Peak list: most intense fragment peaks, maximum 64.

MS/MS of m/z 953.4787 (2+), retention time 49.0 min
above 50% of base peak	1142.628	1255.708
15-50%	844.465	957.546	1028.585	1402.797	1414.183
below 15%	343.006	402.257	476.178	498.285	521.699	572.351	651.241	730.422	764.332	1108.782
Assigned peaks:
ion	m/z
y5	572.351
b5	651.241
y7	730.422
b6	764.332
y8	844.465
y9	957.546
y10	1028.585
y11	1142.628
y12	1255.708
Peptide: SDDWFLNALNSAGLLNR
Confidence: 99%
PTMs: none
Chemical formula: C84H128N24O27
Error: +2.5 ppm
Share of listed intensity explained: 73%
Bond coverage: 7 of 16

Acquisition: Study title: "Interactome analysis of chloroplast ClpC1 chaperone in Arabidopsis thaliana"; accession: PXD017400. Species of origin: Arabidopsis thaliana. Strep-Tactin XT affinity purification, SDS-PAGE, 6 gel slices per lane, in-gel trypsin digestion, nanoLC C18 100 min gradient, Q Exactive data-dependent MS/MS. Recorded for this sample: material: rosette leaf, StrepTactin affinity eluate. Digest: trypsin. Mass spectrometer: Q Exactive.